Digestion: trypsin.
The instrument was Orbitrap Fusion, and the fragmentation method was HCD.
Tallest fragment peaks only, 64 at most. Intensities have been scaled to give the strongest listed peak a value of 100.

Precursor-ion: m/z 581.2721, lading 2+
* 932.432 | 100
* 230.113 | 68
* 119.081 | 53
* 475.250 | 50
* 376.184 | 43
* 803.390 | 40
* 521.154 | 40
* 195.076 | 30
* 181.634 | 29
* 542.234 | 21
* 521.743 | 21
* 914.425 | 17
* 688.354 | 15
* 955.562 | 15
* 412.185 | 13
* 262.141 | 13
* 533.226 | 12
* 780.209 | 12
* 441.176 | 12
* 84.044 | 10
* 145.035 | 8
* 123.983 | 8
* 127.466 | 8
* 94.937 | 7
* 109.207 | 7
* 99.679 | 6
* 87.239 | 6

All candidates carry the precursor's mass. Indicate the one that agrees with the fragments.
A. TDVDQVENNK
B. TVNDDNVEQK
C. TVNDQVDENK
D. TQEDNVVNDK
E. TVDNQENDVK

D, that is, TQEDNVVNDK. Matching b and y ions: 0 for A, 0 for B, 0 for C, 7 for D and 1 for E.

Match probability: 99%
Labelled peaks:
  84.044 imm E-18
  230.113 b2
  262.141 y2
  376.184 y3
  475.250 y4
  521.743 y9-18(2+)
  688.354 y6
  803.390 y7
  914.425 y8-18
  932.432 y8